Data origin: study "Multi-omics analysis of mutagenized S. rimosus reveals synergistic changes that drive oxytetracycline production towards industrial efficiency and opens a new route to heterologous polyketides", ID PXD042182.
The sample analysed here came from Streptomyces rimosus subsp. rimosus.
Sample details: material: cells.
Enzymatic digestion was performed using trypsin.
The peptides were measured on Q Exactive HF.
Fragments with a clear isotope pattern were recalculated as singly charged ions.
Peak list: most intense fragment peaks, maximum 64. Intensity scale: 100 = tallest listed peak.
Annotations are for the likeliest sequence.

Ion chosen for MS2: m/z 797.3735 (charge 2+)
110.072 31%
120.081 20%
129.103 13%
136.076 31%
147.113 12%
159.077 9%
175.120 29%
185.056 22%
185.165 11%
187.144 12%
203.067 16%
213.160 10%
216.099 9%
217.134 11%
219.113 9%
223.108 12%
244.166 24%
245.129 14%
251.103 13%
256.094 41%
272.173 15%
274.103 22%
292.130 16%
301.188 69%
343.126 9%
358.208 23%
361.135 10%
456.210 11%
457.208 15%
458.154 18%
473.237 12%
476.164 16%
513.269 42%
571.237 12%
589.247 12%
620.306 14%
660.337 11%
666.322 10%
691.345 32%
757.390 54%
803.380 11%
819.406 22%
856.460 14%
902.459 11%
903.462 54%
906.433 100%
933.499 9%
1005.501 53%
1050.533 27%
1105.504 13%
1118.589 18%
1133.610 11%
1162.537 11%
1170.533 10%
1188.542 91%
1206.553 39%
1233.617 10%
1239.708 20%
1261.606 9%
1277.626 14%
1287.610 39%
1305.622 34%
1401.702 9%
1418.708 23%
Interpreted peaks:
147.113,y1 +K
244.166,y2 +P
358.208,y3 +N
473.237,y4 +D
620.306,y5 +F
691.345,y6 +A
819.406,y7 +Q
906.433,y8 +S
1005.501,y9 +V
1118.589,y10 +L
1233.617,y11 +D
203.067,b2 +DS
274.103,b3 +A
361.135,b4 +S
476.164,b5 +D
589.247,b6 +L
129.103,y1-H2O
456.210,y4-NH3
185.056,b2-H2O
256.094,b3-H2O
343.126,b4-H2O
458.154,b5-H2O
571.237,b6-H2O
120.081,F immonium
Potential peptides: {"DSASDLVSQAFDNPK": "secure"}
Modified residues: none | Monoisotopic mass: 1592.7318 Da | Precursor mass error: +0.4 ppm | Share of listed intensity explained: 38% | Backbone bonds with an ion: 13 of 14 | Organism: Streptomyces rimosus | Order not shown by the fragments: D1-S2